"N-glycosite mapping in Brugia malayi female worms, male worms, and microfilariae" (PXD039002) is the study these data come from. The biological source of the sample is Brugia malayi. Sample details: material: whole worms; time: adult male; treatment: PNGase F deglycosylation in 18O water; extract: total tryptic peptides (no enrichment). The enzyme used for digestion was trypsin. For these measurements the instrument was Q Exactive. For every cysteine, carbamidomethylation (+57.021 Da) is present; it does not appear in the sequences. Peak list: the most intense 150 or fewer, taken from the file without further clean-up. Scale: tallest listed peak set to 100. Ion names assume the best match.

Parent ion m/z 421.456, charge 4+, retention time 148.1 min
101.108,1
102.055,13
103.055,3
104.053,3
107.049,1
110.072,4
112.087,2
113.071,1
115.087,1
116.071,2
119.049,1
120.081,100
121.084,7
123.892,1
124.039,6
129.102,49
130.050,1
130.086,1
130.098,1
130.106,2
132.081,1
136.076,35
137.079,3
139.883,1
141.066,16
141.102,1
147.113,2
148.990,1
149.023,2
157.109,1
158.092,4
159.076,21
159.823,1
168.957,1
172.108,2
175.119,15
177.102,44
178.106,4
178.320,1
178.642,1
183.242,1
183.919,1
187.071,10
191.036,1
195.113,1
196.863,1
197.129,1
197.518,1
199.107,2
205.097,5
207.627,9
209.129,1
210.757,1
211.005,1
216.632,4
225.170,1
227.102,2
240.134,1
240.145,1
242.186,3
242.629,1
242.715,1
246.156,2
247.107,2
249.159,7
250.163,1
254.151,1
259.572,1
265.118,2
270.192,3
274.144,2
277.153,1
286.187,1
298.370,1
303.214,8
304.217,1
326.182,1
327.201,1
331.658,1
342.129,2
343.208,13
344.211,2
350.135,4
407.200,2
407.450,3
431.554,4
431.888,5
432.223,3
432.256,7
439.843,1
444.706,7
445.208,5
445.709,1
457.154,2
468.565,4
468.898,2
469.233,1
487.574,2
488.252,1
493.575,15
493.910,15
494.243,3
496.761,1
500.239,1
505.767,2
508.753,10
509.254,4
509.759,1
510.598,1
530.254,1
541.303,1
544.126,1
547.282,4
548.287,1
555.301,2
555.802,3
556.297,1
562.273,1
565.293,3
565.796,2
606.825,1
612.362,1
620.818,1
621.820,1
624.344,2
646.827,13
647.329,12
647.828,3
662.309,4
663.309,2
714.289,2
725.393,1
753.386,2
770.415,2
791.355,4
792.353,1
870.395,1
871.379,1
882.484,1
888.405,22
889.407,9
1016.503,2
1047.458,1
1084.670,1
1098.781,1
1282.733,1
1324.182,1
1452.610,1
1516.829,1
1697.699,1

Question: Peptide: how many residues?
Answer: 14 amino acid residues.

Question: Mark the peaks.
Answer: 101.108 -> immonium K, 102.055 -> immonium E, 112.087 -> immonium R-NH3, 120.081 -> immonium F, 121.084 -> immonium F isotope, 136.076 -> immonium Y, 137.079 -> immonium Y isotope, 157.109 -> y1-H2O, 158.092 -> y1-NH3, 159.076 -> int(GE-CO), 175.119 -> y1, 177.102 -> a2, 178.106 -> a2 isotope, 187.071 -> int(GE), 199.107 -> int(PE-CO), 205.097 -> b2, 207.627 -> y3-H2O^2, 216.632 -> y3^2, 227.102 -> int(PE), 242.186 -> int(IK), 249.159 -> int(YI-CO), 250.163 -> int(YI-CO) isotope, 274.144 -> y4^2, 277.153 -> int(YI), 286.187 -> y2-NH3, 303.214 -> y2, 304.217 -> y2 isotope, 331.658 -> y5^2, 342.129 -> int(PED), 350.135 -> int(GEY), 407.200 -> y13^4, 407.450 -> y13^4 isotope, 431.554 -> y10^3, 431.888 -> y10^3 isotope, 432.223 -> y10^3 2nd isotope, 432.256 -> y3, 444.706 -> y7^2, 445.208 -> y7^2 isotope, 445.709 -> y7^2 2nd isotope, 457.154 -> int(PEDD), 493.575 -> y12^3, 493.910 -> y12^3 isotope, 494.243 -> y12^3 2nd isotope, 500.239 -> y8-NH3^2, 508.753 -> y8^2, 509.254 -> y8^2 isotope, 509.759 -> y8^2 2nd isotope, 530.254 -> y4-NH3, 547.282 -> y4, 548.287 -> y4 isotope, 565.293 -> y9^2, 565.796 -> y9^2 isotope, 646.827 -> y10^2, 647.329 -> y10^2 isotope, 647.828 -> y10^2 2nd isotope, 662.309 -> y5, 663.309 -> y5 isotope, 714.289 -> int(PEDDEK), 791.355 -> y6, 792.353 -> y6 isotope, 870.395 -> y7-H2O, 871.379 -> y7-NH3, 888.405 -> y7, 889.407 -> y7 isotope, 1016.503 -> y8

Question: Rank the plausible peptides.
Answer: GFGEYIKPEDDEKR
Est. probability: 0.99
Not ruled out: none close